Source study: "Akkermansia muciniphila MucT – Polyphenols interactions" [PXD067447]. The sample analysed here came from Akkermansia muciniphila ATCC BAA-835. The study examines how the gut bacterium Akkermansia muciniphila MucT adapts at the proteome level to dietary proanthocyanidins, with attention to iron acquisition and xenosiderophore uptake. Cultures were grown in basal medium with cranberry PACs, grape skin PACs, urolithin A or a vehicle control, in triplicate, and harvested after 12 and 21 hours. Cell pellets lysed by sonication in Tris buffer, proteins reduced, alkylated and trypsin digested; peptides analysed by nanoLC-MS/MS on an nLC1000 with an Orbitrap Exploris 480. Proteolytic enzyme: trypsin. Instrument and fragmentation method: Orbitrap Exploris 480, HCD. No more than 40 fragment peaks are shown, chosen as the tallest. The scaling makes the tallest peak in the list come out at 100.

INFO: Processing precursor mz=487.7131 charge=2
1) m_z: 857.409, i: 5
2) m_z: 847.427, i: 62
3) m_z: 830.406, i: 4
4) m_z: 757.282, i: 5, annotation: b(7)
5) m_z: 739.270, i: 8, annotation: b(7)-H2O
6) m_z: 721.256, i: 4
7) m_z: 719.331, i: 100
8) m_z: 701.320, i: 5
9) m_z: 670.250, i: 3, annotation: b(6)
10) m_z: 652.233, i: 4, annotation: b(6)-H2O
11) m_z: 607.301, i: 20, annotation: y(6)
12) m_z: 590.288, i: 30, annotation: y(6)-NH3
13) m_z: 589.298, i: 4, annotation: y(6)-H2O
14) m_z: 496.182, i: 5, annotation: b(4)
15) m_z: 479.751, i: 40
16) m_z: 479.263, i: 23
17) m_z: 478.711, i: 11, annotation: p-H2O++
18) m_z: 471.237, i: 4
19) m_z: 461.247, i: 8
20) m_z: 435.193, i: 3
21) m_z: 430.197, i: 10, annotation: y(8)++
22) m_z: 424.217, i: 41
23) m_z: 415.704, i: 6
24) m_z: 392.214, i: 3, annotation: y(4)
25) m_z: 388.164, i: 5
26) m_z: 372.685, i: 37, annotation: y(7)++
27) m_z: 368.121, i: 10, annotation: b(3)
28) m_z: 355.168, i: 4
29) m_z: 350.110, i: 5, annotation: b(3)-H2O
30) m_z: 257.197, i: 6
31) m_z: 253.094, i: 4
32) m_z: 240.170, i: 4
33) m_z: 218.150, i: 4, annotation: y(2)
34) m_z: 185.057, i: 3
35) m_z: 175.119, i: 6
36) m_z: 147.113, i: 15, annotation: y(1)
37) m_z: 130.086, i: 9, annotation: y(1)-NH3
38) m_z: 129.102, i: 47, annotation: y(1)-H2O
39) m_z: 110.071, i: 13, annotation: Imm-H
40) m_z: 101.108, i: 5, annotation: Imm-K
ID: DDHQSSSAK (99%)
Calculated mass: 973.4101 Da
Matched intensity: 43%
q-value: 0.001
Precursor neutral mass: 973.412 Da
Stretches of unproven order: none